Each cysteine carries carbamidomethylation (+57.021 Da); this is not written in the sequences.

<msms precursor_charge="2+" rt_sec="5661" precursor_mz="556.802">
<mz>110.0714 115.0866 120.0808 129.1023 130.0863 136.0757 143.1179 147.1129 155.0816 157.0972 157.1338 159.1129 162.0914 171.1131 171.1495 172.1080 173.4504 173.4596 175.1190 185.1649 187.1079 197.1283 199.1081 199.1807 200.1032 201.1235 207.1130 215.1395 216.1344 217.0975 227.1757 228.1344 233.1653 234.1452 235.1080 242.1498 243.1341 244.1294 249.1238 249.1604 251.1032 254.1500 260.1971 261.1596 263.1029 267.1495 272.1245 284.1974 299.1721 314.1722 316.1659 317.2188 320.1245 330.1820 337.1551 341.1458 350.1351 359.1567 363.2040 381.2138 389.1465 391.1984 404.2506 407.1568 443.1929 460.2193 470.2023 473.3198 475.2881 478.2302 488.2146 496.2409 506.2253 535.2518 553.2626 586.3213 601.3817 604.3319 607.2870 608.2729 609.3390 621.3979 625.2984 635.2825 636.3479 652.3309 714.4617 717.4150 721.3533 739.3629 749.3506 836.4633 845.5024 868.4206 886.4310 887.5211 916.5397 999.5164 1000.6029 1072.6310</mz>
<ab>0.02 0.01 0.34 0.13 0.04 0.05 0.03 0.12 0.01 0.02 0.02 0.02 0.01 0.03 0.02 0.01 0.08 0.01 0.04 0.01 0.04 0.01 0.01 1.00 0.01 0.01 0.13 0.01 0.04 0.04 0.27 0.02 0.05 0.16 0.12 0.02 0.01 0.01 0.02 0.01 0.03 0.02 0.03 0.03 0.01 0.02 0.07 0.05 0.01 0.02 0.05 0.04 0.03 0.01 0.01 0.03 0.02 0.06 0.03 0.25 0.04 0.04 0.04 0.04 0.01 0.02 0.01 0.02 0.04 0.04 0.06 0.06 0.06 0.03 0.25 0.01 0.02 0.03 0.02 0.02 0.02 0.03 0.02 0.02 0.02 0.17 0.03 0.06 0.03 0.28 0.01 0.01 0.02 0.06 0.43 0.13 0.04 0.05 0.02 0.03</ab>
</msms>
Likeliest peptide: IIFSVGDFSK (confidence 99%)
Molecular formula: C53H81N11O15
Calculated monoisotopic mass: 1111.5914 Da
Share of listed intensity explained: 73%
Bonds covered: 9 of 9
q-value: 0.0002
Protein match: DNA polymerase III PolC-type (polC, D5RFY0)
Species: Fusobacterium nucleatum
Fragment assignments: y1 +K 147.11; y2 +S 234.15; y3 +F 381.21; y4 +D 496.24; y5 +G 553.26; y6 +V 652.33; y7 +S 739.36; y8 +F 886.43; y9 +I 999.52; b2 +II 227.18; y1-H2O 129.10; y1-NH3 130.09; y2-H2O 216.13; y3-H2O 363.20; y4-H2O 478.23; y5-H2O 535.25; y7-H2O 721.35; y8-H2O 868.42; a2 199.18; VG internal 157.10; SV-CO internal 159.11; SV internal 187.11; FS-CO internal 207.11; FS-H2O internal 217.10; IF-CO internal 233.17; FS internal 235.11; SVG internal 244.13; IF internal 261.16; DF internal 263.10; VGD internal 272.12; GDF internal 320.12; DFS internal 350.14; SVGD internal 359.16; FSVG internal 391.20; GDFS internal 407.16; F immonium 120.08
Another precursor seems to contribute: QAVGGAIGVAMLQGIKR/3 at m/z 556.99, with y1 175.12; b2 200.10; b3 299.17; y4 473.32; y5 601.38; y6 714.46; y7 845.50; y8 916.54; y10 1072.63

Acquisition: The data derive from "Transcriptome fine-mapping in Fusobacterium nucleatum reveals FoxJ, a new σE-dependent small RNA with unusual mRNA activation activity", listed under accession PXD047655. The material is from Fusobacterium nucleatum subsp. nucleatum ATCC 23726. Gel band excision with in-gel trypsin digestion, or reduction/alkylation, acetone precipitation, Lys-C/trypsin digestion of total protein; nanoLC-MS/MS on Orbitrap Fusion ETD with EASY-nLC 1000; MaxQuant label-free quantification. Experimental condition: strain: ATCC 23726; material: cells; genome: NZ_CP028109.1. Proteins were subjected to digestion with trypsin. Peptides were fragmented with HCD and the spectra were recorded on Orbitrap Fusion.